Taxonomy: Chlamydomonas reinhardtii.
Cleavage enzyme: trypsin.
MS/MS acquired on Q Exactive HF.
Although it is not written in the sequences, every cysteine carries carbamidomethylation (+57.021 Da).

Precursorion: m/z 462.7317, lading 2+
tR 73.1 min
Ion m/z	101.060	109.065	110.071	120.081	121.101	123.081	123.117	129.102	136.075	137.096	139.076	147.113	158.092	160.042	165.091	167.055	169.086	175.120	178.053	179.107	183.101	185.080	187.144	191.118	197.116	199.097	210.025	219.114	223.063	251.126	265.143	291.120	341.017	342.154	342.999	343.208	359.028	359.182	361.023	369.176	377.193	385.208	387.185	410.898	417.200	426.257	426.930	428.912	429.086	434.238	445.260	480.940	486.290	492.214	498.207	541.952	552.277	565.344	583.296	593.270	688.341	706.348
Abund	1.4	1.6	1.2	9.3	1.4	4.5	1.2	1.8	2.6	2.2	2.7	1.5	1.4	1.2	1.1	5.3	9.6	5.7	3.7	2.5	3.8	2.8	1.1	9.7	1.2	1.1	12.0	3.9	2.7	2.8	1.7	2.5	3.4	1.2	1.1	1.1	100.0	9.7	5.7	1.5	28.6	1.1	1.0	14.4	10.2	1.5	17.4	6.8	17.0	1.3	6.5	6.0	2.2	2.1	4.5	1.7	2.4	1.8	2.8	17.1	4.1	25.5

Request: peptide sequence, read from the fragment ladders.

Precursor m/z = 462.7317, charge = 2+, neutral mass = 923.449 Da.

y ions: C-terminus first, starting mass water plus a proton (19.018):
y1 175.120: +156.102 = R
y(n) 377.193: +202.073 = a gap (could be A + M, or D + S, in either order)
y(n) 492.214: +115.021 = D
y(n) 593.270: +101.056 = T
y(n) 706.348: +113.078 = L/I
What is left from the last y ion to MH+: 218.11 = a gap (could be A + F, in either order)

These singly charged ions give only part of the sequence: <218.11>LTD<202.073>R. Each L may be isoleucine.

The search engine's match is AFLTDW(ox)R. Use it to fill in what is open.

Gap 218.11 -> AF (218.106)
Gap 202.073 -> W(ox) (202.074)
The whole peptide comes to 923.450 Da, against 923.449 measured.

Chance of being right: 90%
What each peak is: 377.19 y2, 706.35 y5, 593.27 y4, 191.12 a2, 359.18 y2-H2O, 120.08 F immonium, 175.12 y1, 688.34 y5-H2O, 219.11 b2, 492.21 y3, 158.09 y1-NH3